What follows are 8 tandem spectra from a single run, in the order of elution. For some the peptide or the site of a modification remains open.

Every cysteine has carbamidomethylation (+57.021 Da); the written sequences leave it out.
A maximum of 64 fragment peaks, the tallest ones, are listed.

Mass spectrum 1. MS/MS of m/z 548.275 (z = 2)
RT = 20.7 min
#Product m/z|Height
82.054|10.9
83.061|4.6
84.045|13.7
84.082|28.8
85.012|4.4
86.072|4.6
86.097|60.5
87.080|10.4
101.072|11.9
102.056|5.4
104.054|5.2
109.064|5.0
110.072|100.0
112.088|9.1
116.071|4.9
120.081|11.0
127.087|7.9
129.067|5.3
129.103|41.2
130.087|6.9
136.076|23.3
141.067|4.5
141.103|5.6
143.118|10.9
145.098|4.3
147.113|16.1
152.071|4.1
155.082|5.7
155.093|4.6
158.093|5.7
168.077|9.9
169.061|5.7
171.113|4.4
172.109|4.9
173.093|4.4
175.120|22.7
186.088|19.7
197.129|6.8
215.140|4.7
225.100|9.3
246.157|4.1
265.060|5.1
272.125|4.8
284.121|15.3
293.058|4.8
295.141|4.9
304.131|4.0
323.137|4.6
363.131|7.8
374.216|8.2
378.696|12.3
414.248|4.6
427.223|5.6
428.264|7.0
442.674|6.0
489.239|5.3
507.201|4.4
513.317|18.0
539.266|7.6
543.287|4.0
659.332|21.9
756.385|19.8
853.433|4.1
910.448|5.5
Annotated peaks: nothing assigned
Call: no confident match

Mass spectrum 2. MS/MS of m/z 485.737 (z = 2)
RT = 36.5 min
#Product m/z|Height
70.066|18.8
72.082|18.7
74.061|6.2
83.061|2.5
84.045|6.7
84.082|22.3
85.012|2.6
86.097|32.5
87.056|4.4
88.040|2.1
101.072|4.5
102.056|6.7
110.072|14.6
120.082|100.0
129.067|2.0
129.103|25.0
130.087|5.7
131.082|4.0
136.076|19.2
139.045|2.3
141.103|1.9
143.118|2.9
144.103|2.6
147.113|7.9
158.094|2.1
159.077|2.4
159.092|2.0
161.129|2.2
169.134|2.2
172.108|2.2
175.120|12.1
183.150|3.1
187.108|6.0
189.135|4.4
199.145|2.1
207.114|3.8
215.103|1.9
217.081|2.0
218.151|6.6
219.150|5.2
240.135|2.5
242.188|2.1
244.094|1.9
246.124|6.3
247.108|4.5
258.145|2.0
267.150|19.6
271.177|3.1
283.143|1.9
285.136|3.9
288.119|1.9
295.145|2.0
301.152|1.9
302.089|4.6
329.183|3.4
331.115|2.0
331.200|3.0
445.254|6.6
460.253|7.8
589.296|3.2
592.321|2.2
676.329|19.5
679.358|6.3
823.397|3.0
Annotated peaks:
- y1 +R, 175.120
- y4 +AAE(me), 460.253
- y5 +E, 589.296
- y6 +S, 676.329
- y7 +F, 823.397
- b2 +FF, 295.145
- y1-NH3, 158.094
- y2-NH3, 301.152
- a2, 267.150
- int. SEA, 288.119
- imm E-H2O, 84.045
- imm E, 102.056
- imm F, 120.082
Call: FFSEAAE(me)R, low; alternatively FFSEAAER(me), very low
The peaks do not settle the modification site.

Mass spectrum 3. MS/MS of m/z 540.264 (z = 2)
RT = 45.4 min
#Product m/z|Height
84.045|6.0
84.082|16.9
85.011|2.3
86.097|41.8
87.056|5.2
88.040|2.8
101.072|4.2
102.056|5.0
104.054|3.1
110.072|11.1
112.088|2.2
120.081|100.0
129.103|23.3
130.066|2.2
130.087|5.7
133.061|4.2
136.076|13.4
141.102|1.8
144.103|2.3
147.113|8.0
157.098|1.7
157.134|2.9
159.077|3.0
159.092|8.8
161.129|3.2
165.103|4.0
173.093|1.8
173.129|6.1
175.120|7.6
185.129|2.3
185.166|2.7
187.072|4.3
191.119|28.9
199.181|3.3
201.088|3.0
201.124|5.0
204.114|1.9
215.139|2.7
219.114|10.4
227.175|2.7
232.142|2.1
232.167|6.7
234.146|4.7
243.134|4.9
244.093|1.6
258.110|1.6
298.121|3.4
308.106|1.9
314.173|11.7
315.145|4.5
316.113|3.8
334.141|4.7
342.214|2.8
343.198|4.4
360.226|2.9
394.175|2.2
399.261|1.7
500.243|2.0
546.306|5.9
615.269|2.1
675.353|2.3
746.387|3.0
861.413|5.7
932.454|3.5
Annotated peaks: nothing assigned
Call: none found

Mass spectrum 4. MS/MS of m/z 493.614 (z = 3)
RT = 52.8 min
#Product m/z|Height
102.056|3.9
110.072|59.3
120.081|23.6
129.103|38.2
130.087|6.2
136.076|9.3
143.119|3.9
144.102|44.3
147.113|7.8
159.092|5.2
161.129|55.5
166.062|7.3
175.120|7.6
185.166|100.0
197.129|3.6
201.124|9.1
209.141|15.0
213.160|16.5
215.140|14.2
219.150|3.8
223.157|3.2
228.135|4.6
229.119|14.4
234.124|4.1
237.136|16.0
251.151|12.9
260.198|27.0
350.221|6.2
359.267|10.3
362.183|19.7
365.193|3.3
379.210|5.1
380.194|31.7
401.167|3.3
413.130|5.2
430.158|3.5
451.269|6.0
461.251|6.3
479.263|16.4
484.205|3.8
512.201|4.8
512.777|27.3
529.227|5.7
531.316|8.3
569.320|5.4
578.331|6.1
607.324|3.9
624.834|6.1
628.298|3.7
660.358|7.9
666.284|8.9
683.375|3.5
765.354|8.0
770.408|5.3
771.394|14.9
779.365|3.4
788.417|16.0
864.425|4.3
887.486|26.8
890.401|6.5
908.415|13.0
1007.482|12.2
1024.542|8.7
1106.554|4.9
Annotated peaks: nothing assigned
Call: no reliable match

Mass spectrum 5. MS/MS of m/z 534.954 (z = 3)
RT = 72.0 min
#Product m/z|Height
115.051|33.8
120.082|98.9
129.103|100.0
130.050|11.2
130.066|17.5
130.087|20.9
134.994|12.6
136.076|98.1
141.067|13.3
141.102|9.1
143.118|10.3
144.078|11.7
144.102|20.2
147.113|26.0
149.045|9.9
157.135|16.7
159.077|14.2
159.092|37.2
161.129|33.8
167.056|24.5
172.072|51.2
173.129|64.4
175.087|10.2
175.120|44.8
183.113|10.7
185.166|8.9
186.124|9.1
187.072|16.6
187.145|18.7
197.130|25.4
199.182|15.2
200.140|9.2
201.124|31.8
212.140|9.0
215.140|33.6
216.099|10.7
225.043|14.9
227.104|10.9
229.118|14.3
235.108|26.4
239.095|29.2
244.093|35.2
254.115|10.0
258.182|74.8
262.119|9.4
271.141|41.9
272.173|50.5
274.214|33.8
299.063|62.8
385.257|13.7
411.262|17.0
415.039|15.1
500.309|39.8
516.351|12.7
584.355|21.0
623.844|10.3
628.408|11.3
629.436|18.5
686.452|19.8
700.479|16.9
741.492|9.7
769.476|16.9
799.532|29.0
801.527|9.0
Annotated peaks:
- y1 +K, 147.113
- y4 +PE(me)I, 500.309
- y5 +K, 628.408
- y6 +L, 741.492
- y10 2+, 623.844
- b2 +GG, 115.051
- b3 +E, 244.093
- y1-H2O, 129.103
- y1-NH3, 130.087
- a3, 216.099
- imm F, 120.082
Call: GGEIDFNELKPE(me)IK, low; alternatively GGEIDFNELKPEIK(me), very low
The peaks do not settle the modification site.

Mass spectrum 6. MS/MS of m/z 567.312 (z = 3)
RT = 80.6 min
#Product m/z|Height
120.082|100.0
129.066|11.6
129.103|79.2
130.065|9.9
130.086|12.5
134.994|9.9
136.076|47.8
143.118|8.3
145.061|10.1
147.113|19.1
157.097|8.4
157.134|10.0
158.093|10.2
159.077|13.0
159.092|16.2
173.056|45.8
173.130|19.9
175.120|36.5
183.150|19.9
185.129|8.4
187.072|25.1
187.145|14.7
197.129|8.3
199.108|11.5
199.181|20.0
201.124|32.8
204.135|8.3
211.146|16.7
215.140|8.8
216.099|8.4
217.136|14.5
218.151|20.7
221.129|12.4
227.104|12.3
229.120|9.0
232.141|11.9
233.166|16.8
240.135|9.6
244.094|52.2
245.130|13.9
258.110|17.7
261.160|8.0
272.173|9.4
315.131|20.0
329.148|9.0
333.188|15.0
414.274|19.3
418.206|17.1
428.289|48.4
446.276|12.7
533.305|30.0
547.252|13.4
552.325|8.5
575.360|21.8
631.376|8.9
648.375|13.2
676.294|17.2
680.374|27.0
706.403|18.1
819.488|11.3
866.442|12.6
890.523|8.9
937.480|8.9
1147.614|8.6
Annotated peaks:
- y1 +R, 175.120
- y3 +SA, 333.188
- y4 +L, 446.276
- y5 +S, 533.305
- y6 +F, 680.374
- y8 +GE, 866.442
- y9 +A, 937.480
- y11 +PL, 1147.614
- b2 +IF, 261.160
- b4 +KY, 552.325
- b8, 890.523
- y1-NH3, 158.093
- b5-H2O, 631.376
- a2, 233.166
- int. AGE, 258.110
- imm F, 120.082
- imm Y, 136.076
Call: IFKYPLAGEFSLSAR with an M+1 precursor, fairly high
Mods: none | Calculated monoisotopic mass: 1697.9141 Da | Matched intensity: 31%

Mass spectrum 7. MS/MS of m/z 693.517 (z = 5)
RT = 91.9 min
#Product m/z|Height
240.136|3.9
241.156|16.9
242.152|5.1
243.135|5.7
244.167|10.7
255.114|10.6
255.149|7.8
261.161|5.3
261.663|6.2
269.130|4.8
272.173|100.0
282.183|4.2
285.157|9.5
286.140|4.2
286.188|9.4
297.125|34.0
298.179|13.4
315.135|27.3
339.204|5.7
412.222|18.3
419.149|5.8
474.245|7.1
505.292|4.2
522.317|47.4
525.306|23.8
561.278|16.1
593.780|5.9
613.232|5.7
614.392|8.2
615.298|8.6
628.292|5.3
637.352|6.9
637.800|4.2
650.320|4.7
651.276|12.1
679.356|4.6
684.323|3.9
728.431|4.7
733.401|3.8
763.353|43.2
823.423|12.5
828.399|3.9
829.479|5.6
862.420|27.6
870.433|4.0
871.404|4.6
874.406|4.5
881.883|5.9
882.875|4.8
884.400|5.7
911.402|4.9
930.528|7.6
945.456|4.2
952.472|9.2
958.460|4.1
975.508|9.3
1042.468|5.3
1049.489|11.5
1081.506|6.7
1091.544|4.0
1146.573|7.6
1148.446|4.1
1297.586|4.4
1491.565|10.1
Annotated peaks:
- y4, 522.317
- y4 2+, 261.663
- y5 +D, 637.352
- y6 +W, 823.423
- y6 2+, 412.222
- y7 +E, 952.472
- y8 +E, 1081.506
- y10 +DT, 1297.586
- y4-NH3, 505.292
Call: AYYGFPPHFGGPHMLDSYQDTEEWDPHLR with an M+1 precursor, low

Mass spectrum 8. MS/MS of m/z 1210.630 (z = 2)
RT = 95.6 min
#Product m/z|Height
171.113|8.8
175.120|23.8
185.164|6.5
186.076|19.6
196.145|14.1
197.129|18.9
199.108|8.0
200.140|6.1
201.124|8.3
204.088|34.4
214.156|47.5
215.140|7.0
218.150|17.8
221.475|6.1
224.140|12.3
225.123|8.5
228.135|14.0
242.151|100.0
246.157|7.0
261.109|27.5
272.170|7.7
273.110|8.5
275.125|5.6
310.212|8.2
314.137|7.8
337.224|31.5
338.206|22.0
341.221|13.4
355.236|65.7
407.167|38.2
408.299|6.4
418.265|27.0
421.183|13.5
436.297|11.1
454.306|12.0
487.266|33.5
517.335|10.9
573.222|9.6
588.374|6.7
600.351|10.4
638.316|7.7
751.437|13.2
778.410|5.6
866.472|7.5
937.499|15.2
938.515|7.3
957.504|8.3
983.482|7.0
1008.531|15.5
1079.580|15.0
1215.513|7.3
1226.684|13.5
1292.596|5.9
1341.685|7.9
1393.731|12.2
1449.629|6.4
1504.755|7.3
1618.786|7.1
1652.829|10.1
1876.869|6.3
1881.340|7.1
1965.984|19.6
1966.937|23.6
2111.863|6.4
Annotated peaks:
- y2 +AK, 218.150
- y4 +SI, 418.265
- y5 +V, 517.335
- y6 +A, 588.374
- y7 +Y, 751.437
- y8 +D, 866.472
- y9 +A, 937.499
- y10 +A, 1008.531
- y11 +A, 1079.580
- y14 +NSL, 1393.731
- y17 +GSD, 1652.829
- y20 2+ +PTD, 983.482
- b2 +QI, 242.151
- b3 +I, 355.236
- b4 +V, 454.306
- y2-H2O, 200.140
- y2-NH3, 201.124
- b2-H2O, 224.140
- b2-NH3, 225.123
- b3-H2O, 337.224
- b3-NH3, 338.206
- b4-H2O, 436.297
- a2, 214.156
- int. AV, 171.113
- int. VP, 197.129
- int. PT, 199.108
- int. IVP, 310.212
- int. PTD, 314.137
- int. PTDGSD, 573.222
Call: QIIVPTDGSDNSLAAADYAVSIAK with an M+1 precursor, high
Mods: none | Calculated monoisotopic mass: 2418.2278 Da | Matched intensity: 55% | Protein: UspA domain-containing protein (KsCSTR_29220, Q1Q5U2)

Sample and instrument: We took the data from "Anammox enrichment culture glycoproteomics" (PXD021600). Species in the dataset: Candidatus Kuenenia stuttgartensis and Candidatus Brocadia sapporoensis. The study characterises the surface-layer protein glycosylation of anammox bacteria, mainly Ca. Kuenenia stuttgartiensis, using a new untargeted glycoproteomics approach that bins glycan masses from high-resolution shotgun proteomics data. Enrichment culture biomass and a gel-isolated putative surface-layer protein of Ca. Brocadia sapporoensis were analysed. Recorded for this sample: material: enrichment culture biomass. Enzyme: trypsin. The measurements used Q Exactive as the mass spectrometer and HCD for fragmentation.